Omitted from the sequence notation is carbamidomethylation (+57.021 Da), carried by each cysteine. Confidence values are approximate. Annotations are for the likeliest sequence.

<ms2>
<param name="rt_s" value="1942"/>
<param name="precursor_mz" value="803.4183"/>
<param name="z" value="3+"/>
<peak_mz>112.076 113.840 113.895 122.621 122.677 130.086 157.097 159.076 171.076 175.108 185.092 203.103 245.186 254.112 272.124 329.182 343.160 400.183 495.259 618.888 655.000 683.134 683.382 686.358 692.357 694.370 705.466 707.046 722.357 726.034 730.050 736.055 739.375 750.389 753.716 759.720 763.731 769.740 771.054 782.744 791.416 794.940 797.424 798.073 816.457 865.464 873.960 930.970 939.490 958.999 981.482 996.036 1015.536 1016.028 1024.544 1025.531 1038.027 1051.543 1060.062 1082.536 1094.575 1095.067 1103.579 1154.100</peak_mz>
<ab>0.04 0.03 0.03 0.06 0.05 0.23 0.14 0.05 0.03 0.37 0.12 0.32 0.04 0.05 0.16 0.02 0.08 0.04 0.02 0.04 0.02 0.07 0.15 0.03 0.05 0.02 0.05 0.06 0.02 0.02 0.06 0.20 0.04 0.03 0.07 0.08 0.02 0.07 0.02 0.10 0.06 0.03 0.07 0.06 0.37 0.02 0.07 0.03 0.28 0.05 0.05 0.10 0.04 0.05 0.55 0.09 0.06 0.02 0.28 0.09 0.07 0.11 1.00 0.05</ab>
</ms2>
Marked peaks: 159.076 int(SA), 175.108 a2, 185.092 b2-H2O, 203.103 b2, 245.186 y2, 272.124 b3-H2O, 329.182 int(SAGI), 343.160 b4-H2O, 400.183 b5-H2O, 618.888 y11++, 707.046 y19+++, 736.055 y20+++, 769.740 y21+++, 816.457 y14++, 865.464 y15-NH3++, 930.970 y16-NH3++, 939.490 y16++, 996.036 y17++, 1015.536 y18-H2O++, 1016.028 y18-NH3++, 1024.544 y18++, 1051.543 y19-NH3++, 1060.062 y19++, 1082.536 b20++, 1094.575 y20-H2O++, 1095.067 y20-NH3++, 1103.579 y20++, 1154.100 y21++
Peptide: TTSAGIMDHEEARRKHTGGKIL
Confidence: 90%
Not ruled out: none found
Elemental formula: C100H170N34O33S
Theoretical neutral mass: 2407.2390 Da
Precursor mass error: -2.5 ppm
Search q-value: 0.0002
From protein: Small ribosomal subunit protein uS8 (RPS15A, P62244)
Organism: Homo sapiens
Observed mass: 2407.233 Da

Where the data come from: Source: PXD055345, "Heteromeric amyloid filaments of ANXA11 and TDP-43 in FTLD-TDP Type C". This one is from Homo sapiens. Sarkosyl-insoluble filaments, HFIP disassembly, urea, reduction/alkylation, chymotrypsin digestion, STAGE-tip fractionation (5-60% MeCN), nanoLC C18, Q Exactive Plus, DDA top15. Sample conditions: material: prefrontal cortex, sarkosyl-insoluble filament extract; clinical group: FTLD-TDP type C; extract: sarkosyl-insoluble, chymotrypsin digest; fraction: 4. Digestion: chymotrypsin. Which instrument and fragmentation? Q Exactive Plus and HCD.